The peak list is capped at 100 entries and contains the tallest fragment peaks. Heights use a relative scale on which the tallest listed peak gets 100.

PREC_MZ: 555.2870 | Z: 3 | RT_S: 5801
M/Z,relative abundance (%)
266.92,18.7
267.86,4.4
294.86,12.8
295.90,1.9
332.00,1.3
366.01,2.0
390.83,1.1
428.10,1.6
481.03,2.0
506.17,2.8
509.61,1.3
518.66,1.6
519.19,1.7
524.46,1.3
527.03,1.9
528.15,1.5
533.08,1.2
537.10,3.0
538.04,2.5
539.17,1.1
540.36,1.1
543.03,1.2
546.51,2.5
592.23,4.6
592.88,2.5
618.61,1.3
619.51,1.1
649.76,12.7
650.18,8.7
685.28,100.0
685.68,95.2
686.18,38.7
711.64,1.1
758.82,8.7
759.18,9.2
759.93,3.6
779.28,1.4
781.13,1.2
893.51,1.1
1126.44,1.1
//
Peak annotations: 592.23: y11(2+) | 649.76: y12(2+) +D | 685.28: y13(2+) +A | 758.82: y14(2+) +F | 506.17: y14(3+) | 294.86: b2 +FF | 481.03: b4 +AD | 266.92: a2
Likeliest peptide: FFADFSAVVHDLAPK
Estimated probability: 0.99
Modified residues: none
Formula: C80H114N18O21
Theoretical neutral mass: 1662.8406 Da
Observed mass: 1662.839 Da
Stretches of unproven order: F5-K15

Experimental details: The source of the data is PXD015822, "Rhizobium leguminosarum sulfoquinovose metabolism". Species of origin: Rhizobium cf. leguminosarum. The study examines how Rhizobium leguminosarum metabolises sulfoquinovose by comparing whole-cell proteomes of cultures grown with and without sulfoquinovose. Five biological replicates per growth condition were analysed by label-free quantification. The sample: material: whole cell lysate; treatment: sulfoquinovose. Digestion of the proteins employed trypsin. Spectra from LTQ Orbitrap Elite, fragmentation method CID. MS2 resolution: low (0.5 m/z tolerance).